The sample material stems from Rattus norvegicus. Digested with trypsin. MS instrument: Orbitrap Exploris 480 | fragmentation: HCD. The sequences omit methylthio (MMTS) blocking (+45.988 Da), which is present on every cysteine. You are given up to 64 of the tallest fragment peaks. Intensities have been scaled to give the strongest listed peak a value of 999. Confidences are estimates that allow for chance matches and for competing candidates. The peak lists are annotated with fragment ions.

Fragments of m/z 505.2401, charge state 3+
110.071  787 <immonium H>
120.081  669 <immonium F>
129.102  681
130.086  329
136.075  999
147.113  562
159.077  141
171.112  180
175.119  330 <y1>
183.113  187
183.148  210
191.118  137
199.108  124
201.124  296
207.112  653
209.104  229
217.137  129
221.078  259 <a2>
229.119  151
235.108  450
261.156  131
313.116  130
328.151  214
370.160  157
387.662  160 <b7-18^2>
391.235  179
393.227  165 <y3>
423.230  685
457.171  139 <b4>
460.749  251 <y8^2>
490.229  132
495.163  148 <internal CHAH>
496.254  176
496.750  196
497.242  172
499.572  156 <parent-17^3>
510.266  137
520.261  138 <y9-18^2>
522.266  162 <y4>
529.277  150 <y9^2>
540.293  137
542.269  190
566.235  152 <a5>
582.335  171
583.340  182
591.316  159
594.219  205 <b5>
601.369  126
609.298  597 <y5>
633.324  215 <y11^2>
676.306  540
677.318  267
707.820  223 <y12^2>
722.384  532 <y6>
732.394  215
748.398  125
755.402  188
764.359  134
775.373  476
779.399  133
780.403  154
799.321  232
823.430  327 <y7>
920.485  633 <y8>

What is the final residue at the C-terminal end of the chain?
Residue: arginine (R).

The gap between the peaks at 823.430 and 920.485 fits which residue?
The two peaks differ by 97.055; this matches proline (P), residue mass 97.053.

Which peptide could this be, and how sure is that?
VCHAHPTLSEAFR
Conf.: very strong

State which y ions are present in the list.
y1, y3, y4, y5, y6, y7, y8, y9, y11 and y12.

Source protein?
Dihydrolipoyl dehydrogenase, mitochondrial (Dld, Q6P6R2), residues 483 to 495.

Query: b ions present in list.
b4 and b5.